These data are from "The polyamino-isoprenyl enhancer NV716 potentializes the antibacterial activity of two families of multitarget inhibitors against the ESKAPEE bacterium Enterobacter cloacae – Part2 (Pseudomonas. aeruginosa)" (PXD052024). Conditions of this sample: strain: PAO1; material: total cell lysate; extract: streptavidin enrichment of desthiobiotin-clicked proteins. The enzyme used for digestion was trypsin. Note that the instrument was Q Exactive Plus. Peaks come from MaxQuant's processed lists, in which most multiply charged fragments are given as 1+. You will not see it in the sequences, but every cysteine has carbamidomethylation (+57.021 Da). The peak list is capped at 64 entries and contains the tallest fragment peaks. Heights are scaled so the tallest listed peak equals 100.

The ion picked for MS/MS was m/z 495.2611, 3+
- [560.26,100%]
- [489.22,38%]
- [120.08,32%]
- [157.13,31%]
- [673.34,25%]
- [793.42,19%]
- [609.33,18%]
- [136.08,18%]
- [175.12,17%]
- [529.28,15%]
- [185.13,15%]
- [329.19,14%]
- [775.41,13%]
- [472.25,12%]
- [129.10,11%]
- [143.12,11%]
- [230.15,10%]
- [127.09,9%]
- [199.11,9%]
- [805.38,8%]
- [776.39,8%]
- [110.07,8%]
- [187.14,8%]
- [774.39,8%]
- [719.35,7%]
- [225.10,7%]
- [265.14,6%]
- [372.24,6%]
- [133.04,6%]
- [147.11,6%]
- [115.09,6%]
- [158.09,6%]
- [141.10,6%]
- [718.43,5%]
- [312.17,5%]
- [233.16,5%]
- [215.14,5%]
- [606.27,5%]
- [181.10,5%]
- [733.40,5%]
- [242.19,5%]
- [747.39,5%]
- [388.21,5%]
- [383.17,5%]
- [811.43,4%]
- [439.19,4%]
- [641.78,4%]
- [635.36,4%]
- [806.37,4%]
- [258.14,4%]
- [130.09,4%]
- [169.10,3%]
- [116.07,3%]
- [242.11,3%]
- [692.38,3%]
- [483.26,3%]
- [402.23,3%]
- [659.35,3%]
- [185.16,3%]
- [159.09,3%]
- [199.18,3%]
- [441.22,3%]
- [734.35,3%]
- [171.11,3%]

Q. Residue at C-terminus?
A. Arginine (R)

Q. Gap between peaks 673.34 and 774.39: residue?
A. The spacing of 101.05 matches threonine (T), whose residue mass is 101.05.

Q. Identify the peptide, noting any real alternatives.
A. STHGLLTTIACGPR (0.99)

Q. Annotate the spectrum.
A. 110.07 (immonium H); 133.04 (immonium C(cam)); 143.12 (GL-CO internal); 157.13 (IA-CO internal); 158.09 (y1-NH3); 171.11 (GL internal); 175.12 (y1); 185.13 (IA internal); 187.14 (LT-CO internal); 215.14 (LT internal); 312.17 (y3-NH3); 329.19 (y3); 383.17 (b4); 489.22 (y4); 560.26 (y5); 609.33 (b6); 673.34 (y6); 692.38 (b7-H2O); 774.39 (y7); 793.42 (b8-H2O); 811.43 (b8)

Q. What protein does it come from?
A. Glycerol kinase 2 (glpK2, Q51390), residues 286 to 299.